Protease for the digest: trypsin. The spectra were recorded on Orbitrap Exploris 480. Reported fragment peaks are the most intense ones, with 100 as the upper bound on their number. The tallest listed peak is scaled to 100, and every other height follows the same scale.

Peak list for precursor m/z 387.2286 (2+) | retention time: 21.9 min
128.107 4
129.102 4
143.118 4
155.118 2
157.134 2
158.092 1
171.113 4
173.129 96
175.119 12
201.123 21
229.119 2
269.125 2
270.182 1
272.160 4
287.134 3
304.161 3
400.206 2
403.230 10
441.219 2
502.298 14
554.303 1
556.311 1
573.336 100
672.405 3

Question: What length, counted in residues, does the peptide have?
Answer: It contains 7 residues.

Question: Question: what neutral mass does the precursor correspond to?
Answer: Using (m/z − 1.00728) × 2, the mass is 772.443 Da.

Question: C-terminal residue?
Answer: R, that is, arginine.

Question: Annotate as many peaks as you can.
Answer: y1 +R = 175.119, y2 +E = 304.161, y3 +V = 403.230, y4 +V = 502.298, y5 +A = 573.336, y6 +V = 672.405, b2 +TV = 201.123, b3 +A = 272.160, y1-NH3 = 158.092, y2-NH3 = 287.134, y5-NH3 = 556.311, a2 = 173.129, internal VA-CO = 143.118, internal VA = 171.113, internal VE = 229.119, internal VAV = 270.182

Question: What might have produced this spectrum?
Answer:
#1 TVAVVER, probability 99%

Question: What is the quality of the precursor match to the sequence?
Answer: Referenced to the computed m/z of 387.2294, the error is -2.1 ppm.

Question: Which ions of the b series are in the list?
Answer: b2 and b3.

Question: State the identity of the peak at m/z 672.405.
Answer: The signal at m/z 672.405 is annotated y6: the last 6 residues (VAVVER), charge 1+.